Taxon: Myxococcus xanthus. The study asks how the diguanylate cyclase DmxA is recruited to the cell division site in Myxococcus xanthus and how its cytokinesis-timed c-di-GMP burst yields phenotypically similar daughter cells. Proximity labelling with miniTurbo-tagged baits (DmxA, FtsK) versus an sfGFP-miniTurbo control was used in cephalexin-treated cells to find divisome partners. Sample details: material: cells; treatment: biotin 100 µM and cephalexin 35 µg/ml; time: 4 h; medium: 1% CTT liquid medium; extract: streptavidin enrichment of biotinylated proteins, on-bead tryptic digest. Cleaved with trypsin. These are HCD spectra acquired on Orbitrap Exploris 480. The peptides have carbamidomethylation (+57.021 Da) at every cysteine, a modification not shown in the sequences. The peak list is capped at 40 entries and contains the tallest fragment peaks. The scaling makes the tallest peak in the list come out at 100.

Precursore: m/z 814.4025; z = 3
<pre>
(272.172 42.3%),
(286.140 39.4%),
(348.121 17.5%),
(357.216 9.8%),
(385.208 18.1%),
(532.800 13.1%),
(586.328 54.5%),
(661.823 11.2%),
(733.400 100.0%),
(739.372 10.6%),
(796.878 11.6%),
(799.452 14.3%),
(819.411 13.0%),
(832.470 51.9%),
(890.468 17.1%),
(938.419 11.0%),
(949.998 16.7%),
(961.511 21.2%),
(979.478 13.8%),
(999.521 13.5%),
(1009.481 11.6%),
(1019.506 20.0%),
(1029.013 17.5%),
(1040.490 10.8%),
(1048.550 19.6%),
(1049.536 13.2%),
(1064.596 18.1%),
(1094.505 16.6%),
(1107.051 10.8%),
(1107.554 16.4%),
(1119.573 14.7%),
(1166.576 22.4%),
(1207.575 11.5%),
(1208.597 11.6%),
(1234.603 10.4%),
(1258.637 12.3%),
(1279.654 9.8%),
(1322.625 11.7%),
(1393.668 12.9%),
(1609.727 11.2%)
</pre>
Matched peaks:
272.172,y2
586.328,y5
733.400,y6
832.470,y7
961.511,y8
1048.550,y9
1119.573,y10
1234.603,y11
979.478,y17++
1029.013,y18++
1107.051,y20++
286.140,b3
385.208,b4
1094.505,b10
1207.575,b11
1322.625,b12
661.823,b12++
1393.668,b13
1609.727,b15
357.216,a4
1107.554,y20++ isotope
Potential peptides:
1) DLGVVQDHETLDASEVFSNLPR | 99%
Theoretical neutral mass: 2440.1870 Da
Explained intensity: 66%
Bond coverage: 13 of 21
From protein: Thioredoxin (MXAN_2256, Q1DA46)
Protein positions: 365-386
Organism: Myxococcus xanthus
Stretches of unproven order: D1-L2, Q6-T10, S18-L20, P21-R22